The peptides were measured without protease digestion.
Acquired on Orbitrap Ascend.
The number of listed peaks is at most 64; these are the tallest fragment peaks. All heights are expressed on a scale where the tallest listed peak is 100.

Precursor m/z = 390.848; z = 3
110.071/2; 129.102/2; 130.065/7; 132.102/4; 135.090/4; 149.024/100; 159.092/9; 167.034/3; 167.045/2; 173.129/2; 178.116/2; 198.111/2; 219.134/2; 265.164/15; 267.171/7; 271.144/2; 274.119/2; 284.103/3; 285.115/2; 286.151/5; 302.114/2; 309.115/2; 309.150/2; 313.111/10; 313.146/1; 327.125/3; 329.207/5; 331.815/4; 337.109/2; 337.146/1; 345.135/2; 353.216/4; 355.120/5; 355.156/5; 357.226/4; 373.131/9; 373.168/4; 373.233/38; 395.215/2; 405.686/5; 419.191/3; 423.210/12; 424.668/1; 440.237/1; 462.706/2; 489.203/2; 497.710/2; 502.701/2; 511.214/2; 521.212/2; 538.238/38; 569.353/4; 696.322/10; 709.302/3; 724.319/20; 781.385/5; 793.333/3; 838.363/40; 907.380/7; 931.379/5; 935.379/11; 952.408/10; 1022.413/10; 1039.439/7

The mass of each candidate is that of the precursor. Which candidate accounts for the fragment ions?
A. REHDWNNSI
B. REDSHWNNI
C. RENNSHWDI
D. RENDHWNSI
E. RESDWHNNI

A = REHDWNNSI.

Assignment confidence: almost certain, 99%
Fragment assignments: y1 +I at 132.102 | y2 +S at 219.134 | b2 +RE at 286.151 | b3 +H at 423.210 | b4 +D at 538.238 | b5 +W at 724.319 | b6 +N at 838.363 | b7 +N at 952.408 | b8 +S at 1039.439 | b4-NH3 at 521.212 | b7-NH3 at 935.379 | b8-NH3 at 1022.413 | b8-H2O++ at 511.214 | a3 at 395.215 | a5 at 696.322 | imm. H at 110.071 | imm. W at 159.092